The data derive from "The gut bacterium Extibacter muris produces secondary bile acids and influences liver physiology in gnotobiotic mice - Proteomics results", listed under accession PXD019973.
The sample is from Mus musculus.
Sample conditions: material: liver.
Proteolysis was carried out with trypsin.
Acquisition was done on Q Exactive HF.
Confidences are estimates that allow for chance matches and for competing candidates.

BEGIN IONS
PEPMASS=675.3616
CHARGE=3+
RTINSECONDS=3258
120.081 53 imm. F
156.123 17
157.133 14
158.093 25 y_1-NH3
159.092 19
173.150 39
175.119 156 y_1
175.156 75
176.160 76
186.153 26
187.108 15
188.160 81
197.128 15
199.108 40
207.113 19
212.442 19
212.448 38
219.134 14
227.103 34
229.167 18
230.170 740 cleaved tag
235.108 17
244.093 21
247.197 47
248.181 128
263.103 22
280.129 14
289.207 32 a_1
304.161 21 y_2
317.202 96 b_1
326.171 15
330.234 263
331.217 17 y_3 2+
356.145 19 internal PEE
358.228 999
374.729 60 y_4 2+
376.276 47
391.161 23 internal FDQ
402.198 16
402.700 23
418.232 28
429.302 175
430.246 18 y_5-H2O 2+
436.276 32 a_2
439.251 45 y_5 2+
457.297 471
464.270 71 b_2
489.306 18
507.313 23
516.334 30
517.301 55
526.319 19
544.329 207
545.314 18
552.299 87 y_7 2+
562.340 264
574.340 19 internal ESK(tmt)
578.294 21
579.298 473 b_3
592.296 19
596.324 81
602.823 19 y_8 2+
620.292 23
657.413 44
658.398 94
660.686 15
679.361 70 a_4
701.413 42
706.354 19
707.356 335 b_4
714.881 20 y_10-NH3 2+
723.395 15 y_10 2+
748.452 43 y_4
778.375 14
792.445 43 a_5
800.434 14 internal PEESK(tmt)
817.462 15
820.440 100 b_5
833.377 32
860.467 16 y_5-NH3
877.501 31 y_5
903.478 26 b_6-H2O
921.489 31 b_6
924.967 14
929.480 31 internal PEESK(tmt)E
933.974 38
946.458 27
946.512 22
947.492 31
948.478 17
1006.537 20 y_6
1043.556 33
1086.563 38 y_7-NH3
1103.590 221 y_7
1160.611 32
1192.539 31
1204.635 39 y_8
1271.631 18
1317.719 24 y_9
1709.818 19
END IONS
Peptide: (tmt)-SFDQLTPEESK(tmt)ER - high, 99%
Molecular formula: C82[13C]8H144N20[15N]2O30; Monoisotopic mass: 2023.0628 Da; Error: +0.1 ppm; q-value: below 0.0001; Protein match: Calumenin (Calu, O35887); Residues: 60-72; Precursor neutral mass: 2023.063 Da